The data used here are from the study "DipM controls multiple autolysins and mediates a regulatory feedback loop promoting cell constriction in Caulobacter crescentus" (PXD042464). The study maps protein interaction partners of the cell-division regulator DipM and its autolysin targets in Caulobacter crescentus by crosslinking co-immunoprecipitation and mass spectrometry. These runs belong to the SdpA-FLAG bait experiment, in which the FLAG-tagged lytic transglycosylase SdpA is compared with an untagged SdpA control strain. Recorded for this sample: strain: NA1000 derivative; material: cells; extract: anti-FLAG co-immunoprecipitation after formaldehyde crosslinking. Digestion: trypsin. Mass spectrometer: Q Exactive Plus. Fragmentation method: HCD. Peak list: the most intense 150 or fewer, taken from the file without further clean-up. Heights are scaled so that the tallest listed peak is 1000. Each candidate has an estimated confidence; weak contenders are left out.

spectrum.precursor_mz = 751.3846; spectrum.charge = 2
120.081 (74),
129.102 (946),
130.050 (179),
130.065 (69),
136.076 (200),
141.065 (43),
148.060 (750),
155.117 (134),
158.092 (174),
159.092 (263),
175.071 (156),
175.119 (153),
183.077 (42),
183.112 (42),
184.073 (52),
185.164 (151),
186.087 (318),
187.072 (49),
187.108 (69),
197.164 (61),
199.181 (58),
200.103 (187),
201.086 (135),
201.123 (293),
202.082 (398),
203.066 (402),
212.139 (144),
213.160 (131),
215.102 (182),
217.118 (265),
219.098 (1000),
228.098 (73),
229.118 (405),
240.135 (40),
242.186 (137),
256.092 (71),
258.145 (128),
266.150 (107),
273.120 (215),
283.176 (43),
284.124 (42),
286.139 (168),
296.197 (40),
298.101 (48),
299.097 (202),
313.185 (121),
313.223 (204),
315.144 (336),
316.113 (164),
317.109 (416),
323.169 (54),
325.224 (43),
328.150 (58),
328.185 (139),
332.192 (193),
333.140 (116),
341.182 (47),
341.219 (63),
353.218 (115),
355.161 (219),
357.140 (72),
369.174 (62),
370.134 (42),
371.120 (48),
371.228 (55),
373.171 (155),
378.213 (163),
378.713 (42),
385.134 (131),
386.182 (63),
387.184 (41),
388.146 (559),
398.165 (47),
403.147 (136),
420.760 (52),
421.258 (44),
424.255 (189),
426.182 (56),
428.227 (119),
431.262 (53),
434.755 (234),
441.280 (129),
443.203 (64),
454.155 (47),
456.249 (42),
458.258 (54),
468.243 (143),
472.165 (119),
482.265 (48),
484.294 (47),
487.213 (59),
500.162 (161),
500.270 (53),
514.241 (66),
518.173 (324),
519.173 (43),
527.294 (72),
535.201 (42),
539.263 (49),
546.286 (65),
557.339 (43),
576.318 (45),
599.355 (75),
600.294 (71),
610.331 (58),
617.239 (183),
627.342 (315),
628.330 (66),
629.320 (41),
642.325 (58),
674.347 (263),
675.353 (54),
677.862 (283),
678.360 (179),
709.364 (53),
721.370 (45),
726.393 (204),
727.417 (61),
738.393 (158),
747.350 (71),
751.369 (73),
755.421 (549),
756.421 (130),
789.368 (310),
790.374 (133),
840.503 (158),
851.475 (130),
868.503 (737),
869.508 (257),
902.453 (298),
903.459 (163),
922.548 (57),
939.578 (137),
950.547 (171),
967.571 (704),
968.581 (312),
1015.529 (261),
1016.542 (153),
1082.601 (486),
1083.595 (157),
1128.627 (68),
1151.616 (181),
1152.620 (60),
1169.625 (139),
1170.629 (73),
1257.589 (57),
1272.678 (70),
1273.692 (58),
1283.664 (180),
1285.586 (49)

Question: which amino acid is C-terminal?
It is glutamate (E).

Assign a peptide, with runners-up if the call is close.
KIAQWQLVDSNAE
Assignment confidence: 0.99

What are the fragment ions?
148.060 is y1; 219.098 is y2; 333.140 is y3; 535.201 is y5; 747.350 is y7; 242.186 is b2; 313.223 is b3; 441.280 is b4; 755.421 is b6; 378.213 is b6++; 868.503 is b7; 434.755 is b7++; 967.571 is b8; 484.294 is b8++; 1082.601 is b9; 1169.625 is b10; 1283.664 is b11; 677.862 is b12++; 130.050 is y1-H2O; 201.086 is y2-H2O; 316.113 is y3-NH3; 403.147 is y4-NH3; 518.173 is y5-NH3; 617.239 is y6-NH3; 296.197 is b3-NH3; 424.255 is b4-NH3; 610.331 is b5-NH3; 738.393 is b6-NH3; 851.475 is b7-NH3; 950.547 is b8-NH3; 1151.616 is b10-H2O; 576.318 is b10-H2O++; 840.503 is a7; 939.578 is a8; 158.092 is internal NA-CO; 175.071 is internal DS-CO; 184.073 is internal SN-H2O; 185.164 is internal LV-CO; 186.087 is internal NA; 187.108 is internal VD-CO; 200.103 is internal AQ; 202.082 is internal SN; 203.066 is internal DS; 213.160 is internal LV; 215.102 is internal VD; 273.120 is internal SNA; 299.097 is internal DSN-H2O; 313.185 is internal IAQ; 315.144 is internal QW; 317.109 is internal DSN; 328.185 is internal LVD; 341.219 is internal QLV; 386.182 is internal AQW; 388.146 is internal DSNA; 428.227 is internal WQL; 443.203 is internal QWQ; 514.241 is internal AQWQ; 527.294 is internal WQLV; 159.092 is imm W; 378.713 is b6++ M+1; 519.173 is y5-NH3 M+1; 678.360 is b12++ M+1; 756.421 is b6 M+1; 869.508 is b7 M+1; 968.581 is b8 M+1; 1083.595 is b9 M+1; 1152.620 is b10-H2O M+1; 1170.629 is b10 M+1

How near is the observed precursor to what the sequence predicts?
The theoretical m/z is 751.3859, which gives an error of -1.7 ppm.

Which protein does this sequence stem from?
Soluble lytic murein transglycosylase SdpA (sdpA, A0A0H3C7P1), residues 88 to 100.

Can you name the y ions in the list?
y1, y2, y3, y5 and y7.